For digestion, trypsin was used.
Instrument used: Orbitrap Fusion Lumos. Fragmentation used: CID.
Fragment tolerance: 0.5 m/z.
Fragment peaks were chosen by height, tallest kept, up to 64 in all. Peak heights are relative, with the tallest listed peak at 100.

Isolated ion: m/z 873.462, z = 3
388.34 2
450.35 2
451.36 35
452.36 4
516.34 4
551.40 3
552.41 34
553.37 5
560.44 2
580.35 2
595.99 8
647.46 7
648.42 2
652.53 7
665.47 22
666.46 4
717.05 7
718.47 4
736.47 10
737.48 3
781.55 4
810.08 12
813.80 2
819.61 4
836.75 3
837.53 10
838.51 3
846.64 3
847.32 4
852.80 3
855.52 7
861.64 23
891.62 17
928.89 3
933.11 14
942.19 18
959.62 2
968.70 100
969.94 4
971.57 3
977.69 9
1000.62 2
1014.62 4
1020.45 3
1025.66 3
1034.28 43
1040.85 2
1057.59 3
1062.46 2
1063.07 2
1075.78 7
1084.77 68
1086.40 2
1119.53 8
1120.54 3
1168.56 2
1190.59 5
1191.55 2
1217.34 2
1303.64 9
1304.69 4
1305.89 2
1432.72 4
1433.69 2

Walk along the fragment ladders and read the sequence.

The uncharged mass of the precursor at m/z 873.462 (3+) is 2617.364 Da.

y series, read from the C-terminus, starting from water plus a proton (19.018):
y1 451.36: +432.34 = K(+304.21)
y2 552.41: +101.05 = T
y3 665.47: +113.06 = L/I
y4 736.47: +71.00 = A
y5 837.53: +101.06 = T
y6 1000.62: +163.09 = Y
y7 1057.59: +56.97 = G
Subtract the last y ion from the whole peptide (MH+): 1560.78 = an open gap

b ions read from the N-terminal end; the starting point is a proton (1.007):
b(n) 1020.45: +1019.44 = an open gap
b(n) 1119.53: +99.08 = V
b(n) 1190.59: +71.06 = A
b(n) 1303.64: +113.05 = L/I
b(n) 1432.72: +129.08 = E

Given the precursor mass, the b ion at 1432.72 and the y ion at 1057.59 break bonds that are 129.07 apart: E

So far the sequence reads (1019.44 Da)VALEEGYTALTK[TMTpro], with masses in place of the unread parts. Each L may be isoleucine.

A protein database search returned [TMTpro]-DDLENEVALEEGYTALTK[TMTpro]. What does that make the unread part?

1019.44: [TMTpro]-DDLENE, 1019.473 by calculation
Its calculated mass is 2617.362 Da, and the precursor gives 2617.364.

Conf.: high
Peak annotations: 451.36 (y1) | 452.36 (y1 13C) | 552.41 (y2) | 553.37 (y2 13C) | 647.46 (y3-H2O) | 652.53 (b9^2) | 665.47 (y3) | 666.46 (y3 13C) | 717.05 (b10^2) | 718.47 (y4-H2O) | 736.47 (y4) | 737.48 (y4 13C) | 781.55 (b11^2) | 810.08 (b12^2) | 819.61 (y5-H2O) | 837.53 (y5) | 838.51 (y5 13C) | 855.52 (y13-H2O^2) | 891.62 (b13^2) | 933.11 (b14-H2O^2) | 942.19 (b14^2) | 968.70 (b15-H2O^2) | 977.69 (b15^2 or y15-NH3^2) | 1000.62 (y6) | 1020.45 (b6) | 1034.28 (b16^2) | 1057.59 (y7) | 1084.77 (b17^2) | 1119.53 (b7) | 1120.54 (b7 13C) | 1190.59 (b8) | 1191.55 (b8 13C) | 1303.64 (b9) | 1304.69 (b9 13C) | 1432.72 (b10) | 1433.69 (b10 13C)